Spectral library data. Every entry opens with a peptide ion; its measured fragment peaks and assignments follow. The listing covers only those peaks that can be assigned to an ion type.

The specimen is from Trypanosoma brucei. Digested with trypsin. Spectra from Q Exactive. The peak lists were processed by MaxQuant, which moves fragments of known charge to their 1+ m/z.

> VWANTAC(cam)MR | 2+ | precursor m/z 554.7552
(133.043,41) (C(cam) immonium);
(158.093,23) (y1-NH3+);
(159.092,127) (W immonium);
(173.092,25) (internal-TA);
(175.119,178) (y1+);
(216.098,45) (internal-NT);
(230.129,41) (internal-WA-CO);
(258.124,34) (internal-WA);
(258.162,234) (a2+);
(286.155,241) (b2+);
(537.227,106) (y4+);
(638.276,84) (y5+);
(735.291,33) (y6-NH3+);
(752.317,373) (y6+);
(806.335,107) (y7-NH3+);
(823.354,999) (y7+);
(1009.430,109) (y8+)
Posterior probability: 0.99